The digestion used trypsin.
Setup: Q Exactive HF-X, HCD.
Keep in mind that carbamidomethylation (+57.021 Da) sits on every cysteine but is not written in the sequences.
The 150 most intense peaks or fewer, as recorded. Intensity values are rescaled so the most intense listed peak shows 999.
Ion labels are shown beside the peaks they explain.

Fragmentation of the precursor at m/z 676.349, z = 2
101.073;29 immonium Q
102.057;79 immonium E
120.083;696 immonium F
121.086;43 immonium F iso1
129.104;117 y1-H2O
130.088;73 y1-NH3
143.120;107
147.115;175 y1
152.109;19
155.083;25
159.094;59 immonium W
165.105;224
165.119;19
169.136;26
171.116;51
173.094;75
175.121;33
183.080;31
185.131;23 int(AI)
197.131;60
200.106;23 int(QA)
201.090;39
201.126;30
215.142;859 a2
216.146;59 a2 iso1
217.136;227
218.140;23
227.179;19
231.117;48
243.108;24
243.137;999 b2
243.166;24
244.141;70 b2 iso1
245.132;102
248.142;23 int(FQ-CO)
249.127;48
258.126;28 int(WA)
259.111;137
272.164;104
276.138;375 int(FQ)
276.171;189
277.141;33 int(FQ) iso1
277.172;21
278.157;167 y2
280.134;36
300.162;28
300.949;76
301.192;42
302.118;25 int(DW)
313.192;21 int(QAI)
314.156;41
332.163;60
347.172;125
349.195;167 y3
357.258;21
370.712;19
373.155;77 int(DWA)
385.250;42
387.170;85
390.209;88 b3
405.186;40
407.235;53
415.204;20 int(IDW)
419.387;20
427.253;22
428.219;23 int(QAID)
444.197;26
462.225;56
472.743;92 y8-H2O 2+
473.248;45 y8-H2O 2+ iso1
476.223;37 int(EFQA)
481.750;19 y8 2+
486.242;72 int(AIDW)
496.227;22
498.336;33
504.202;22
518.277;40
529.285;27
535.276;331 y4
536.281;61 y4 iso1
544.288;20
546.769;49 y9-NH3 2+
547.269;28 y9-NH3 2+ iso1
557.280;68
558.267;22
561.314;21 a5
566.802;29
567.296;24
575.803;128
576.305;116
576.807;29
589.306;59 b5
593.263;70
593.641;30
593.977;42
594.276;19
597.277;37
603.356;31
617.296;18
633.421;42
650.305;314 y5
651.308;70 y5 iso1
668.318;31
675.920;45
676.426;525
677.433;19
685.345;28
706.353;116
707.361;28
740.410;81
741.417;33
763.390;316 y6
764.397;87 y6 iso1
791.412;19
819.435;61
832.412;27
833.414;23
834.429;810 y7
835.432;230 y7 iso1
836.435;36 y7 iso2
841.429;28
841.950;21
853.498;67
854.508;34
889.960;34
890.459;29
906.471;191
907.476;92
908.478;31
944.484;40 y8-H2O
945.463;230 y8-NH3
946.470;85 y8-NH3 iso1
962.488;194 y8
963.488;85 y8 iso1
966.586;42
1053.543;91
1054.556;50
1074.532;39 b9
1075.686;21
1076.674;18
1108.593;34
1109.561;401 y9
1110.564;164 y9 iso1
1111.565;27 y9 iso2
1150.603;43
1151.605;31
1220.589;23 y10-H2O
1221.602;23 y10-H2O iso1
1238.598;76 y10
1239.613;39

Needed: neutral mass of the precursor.
1350.683 Da, found by subtracting 1.00728 from the m/z and multiplying the difference by 2.

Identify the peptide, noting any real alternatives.
LEFQAIDWAMK
Match probability: 95%

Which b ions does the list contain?
b2, b3, b5 and b9.

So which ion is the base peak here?
m/z 243.137 is due to b2, that is, the first 2 residues (LE), charge 1+.

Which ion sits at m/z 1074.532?
You are looking at b9 at m/z 1074.532, which corresponds to the first 9 residues (LEFQAIDWA), charge 1+.